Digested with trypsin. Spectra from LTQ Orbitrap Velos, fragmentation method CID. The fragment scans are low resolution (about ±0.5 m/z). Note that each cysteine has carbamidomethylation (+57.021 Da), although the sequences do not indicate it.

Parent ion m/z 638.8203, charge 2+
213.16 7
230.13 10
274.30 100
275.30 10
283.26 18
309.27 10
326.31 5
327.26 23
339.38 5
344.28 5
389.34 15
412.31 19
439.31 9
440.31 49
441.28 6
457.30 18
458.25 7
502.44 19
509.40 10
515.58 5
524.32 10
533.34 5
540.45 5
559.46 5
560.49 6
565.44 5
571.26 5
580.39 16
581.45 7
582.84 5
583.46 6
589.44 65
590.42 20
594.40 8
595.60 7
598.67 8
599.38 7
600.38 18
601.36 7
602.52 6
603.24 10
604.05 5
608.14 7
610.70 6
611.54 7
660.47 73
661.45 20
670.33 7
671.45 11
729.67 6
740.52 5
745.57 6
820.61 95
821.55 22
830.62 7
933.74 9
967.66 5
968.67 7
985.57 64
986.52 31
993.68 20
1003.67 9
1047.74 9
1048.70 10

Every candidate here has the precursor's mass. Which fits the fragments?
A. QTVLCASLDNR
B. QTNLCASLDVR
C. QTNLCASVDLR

QTNLCASLDVR (B). b and y ions that find a matching peak: 5 for A, 13 for B and 10 for C.

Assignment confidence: confident, 99%
Fragment assignments: {"274.30": "y2", "820.61": "y7", "660.47": "y6", "589.44": "y5", "985.57": "b9-H2O", "440.31": "b4-NH3", "986.52": "b9-H2O iso1", "327.26": "b3-NH3", "821.55": "y7 iso1", "590.42": "y5 iso1", "661.45": "y6 iso1", "502.44": "y4", "457.30": "b4", "600.38": "b5-NH3", "389.34": "y3", "671.45": "b6-NH3", "230.13": "b2", "524.32": "y9 2+", "1047.74": "y9", "439.31": "b4-H2O", "1003.67": "b9", "670.33": "b6-H2O", "601.36": "b5-NH3 iso1", "213.16": "b2-NH3", "458.25": "b4 iso1", "599.38": "b5-H2O", "441.28": "b4-NH3 iso1", "326.31": "b3-H2O", "344.28": "b3"}